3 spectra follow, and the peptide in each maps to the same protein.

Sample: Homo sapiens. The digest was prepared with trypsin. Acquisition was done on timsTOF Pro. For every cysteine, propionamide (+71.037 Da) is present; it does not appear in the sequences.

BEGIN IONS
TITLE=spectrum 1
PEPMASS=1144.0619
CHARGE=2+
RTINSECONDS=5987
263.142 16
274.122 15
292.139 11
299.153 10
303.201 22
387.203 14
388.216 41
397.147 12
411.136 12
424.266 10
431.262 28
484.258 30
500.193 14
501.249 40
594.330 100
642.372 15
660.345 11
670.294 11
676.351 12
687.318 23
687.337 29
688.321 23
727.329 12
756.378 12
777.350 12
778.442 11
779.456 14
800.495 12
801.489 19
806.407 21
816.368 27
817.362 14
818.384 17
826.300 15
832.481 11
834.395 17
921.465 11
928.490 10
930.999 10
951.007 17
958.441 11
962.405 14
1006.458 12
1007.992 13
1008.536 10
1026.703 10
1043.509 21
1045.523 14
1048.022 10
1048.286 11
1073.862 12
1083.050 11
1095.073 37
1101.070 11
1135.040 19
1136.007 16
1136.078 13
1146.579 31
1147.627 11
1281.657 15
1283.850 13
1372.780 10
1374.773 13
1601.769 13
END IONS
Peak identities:
274.122: b2
303.201: y3
387.203: b3
431.262: y4
501.249: b4
594.330: y5
670.294: b5-NH3
687.337: b5
778.442: y7
806.407: a6
817.362: b6-NH3
834.395: b6
1006.458: b8
1008.536: y9
1048.022: y18-H2O++
1135.040: precursor-H2O++
1281.657: y11
Putative peptide: CVLNWFGDWSTEALYQVGK 90%

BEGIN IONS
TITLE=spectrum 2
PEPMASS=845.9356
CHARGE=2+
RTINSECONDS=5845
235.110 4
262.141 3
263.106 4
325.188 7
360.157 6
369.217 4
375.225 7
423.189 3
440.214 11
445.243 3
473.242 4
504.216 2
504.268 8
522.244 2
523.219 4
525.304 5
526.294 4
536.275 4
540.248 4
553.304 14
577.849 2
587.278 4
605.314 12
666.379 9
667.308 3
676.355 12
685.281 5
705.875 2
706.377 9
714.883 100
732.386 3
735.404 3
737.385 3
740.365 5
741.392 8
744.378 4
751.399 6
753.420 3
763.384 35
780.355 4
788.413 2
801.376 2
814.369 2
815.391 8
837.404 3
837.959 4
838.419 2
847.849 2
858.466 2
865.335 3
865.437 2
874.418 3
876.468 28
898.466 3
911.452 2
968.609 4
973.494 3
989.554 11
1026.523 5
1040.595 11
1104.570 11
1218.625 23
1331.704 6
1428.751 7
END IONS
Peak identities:
235.110: a2
262.141: y2
263.106: b2
325.188: internal PLN
360.157: b3
375.225: y3
440.214: internal PLND
445.243: a4
473.242: b4
504.268: y4
587.278: b5
605.314: y5
666.379: internal PLNDLL
676.355: y6
685.281: b6-NH3
705.875: y13-H2O++
706.377: y13-NH3++
714.883: y13++
763.384: y7
788.413: y14++
815.391: b7
837.404: precursor-NH3++
858.466: y8-H2O
876.468: y8
911.452: b8-NH3
989.554: y9
1104.570: y10
1218.625: y11
1331.704: y12
1428.751: y13
Putative peptide: DFPLNDLLSATELDK 99%

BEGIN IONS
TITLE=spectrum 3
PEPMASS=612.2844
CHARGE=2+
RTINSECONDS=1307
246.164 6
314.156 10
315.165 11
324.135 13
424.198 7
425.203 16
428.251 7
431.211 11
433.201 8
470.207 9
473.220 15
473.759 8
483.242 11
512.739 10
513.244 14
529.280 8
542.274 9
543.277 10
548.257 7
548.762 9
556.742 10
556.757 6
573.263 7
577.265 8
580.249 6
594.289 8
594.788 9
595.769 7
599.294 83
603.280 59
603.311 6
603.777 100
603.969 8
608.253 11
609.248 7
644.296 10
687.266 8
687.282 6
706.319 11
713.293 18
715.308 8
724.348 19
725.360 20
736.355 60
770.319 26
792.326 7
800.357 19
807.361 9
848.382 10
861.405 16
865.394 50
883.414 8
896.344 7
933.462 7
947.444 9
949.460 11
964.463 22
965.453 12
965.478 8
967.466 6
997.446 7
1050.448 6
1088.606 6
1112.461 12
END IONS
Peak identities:
424.198: y7-H2O++
433.201: y7++
470.207: b4-H2O
542.274: y4
548.257: y9++
599.294: y5
603.280: precursor-H2O++
603.777: precursor-NH3++
608.253: b5-NH3
736.355: y6
865.394: y7
947.444: y8-NH3
964.463: y8
Putative peptide: QMVEHGGFYR 99%

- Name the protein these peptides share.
  Cytoplasmic dynein 1 heavy chain 1 (DYNC1H1, Q14204).